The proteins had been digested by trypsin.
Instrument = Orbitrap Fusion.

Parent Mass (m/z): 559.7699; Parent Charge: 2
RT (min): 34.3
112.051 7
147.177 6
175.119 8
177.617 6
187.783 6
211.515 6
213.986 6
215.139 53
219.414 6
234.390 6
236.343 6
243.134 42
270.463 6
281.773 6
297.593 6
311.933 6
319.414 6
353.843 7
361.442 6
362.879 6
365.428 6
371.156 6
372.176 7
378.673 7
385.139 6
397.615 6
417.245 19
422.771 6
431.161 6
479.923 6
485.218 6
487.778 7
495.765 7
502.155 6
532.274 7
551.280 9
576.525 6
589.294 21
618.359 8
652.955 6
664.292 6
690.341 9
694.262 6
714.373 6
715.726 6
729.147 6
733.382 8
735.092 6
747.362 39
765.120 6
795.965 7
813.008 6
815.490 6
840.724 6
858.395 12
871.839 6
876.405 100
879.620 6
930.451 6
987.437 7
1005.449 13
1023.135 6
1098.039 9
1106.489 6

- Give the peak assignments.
  y1 +R = 175.119; y3 +IE = 417.245; y4 +D = 532.274; y5 +G = 589.294; y6 +T = 690.341; y7 +G = 747.362; y8 +E = 876.405; y9 +E = 1005.449; b2 +LE = 243.134; b3 +E = 372.176; y8-H2O = 858.395; y9-H2O = 987.437; a2 = 215.139

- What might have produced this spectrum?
  LEEGTGDIER (0.99)

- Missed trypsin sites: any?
  Missed sites: 0.